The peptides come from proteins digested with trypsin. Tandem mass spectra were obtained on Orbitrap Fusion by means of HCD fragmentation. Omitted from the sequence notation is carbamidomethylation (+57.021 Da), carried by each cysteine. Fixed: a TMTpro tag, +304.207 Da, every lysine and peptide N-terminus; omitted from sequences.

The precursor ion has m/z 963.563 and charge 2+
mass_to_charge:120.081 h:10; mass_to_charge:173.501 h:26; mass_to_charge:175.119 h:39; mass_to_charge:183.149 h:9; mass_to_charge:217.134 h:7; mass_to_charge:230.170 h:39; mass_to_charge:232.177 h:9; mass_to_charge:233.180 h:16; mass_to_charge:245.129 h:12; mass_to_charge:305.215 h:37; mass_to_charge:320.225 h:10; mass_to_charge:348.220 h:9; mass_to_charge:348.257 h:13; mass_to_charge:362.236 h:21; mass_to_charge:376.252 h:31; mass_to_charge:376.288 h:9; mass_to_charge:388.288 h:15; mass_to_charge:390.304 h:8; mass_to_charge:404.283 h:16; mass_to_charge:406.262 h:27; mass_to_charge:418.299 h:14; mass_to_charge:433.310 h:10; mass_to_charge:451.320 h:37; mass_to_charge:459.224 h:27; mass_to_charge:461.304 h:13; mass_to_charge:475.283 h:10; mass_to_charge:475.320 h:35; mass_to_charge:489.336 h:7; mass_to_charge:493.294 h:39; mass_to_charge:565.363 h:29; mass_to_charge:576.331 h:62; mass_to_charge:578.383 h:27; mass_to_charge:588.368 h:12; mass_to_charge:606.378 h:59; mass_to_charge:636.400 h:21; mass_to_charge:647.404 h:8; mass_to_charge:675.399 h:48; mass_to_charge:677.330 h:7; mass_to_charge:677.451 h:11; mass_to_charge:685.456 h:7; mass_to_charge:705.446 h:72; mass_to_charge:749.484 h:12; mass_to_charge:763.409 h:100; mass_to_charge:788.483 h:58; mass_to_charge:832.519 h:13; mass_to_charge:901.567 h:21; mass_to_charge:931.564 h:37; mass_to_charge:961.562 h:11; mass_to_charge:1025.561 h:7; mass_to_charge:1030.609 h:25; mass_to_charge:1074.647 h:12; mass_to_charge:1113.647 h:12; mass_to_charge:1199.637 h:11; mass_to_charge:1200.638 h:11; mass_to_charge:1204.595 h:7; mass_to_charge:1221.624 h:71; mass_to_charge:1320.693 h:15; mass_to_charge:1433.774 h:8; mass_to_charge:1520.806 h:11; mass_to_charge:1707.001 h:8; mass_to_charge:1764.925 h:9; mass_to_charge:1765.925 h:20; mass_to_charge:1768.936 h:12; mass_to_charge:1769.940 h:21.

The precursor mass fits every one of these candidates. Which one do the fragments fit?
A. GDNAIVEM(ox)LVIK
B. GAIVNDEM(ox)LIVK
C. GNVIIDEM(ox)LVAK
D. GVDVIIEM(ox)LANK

D
Matched b and y ions stand at 2 for A, 2 for B, 2 for C and 12 for D.

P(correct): 99%
Annotated peaks:
576.331 b3
788.483 b5
675.399 b4
451.320 y1
305.215 cleaved tag
931.564 precursor-CH4SO²⁺
565.363 y2
1030.609 b7
362.236 b1
901.567 b6
636.400 y3
461.304 b2
832.519 y5-CH4SO
749.484 y4
1074.647 y7-CH4SO
1113.647 b8-CH4SO
961.562 y6-CH4SO
433.310 a2
647.404 a4
1025.561 y6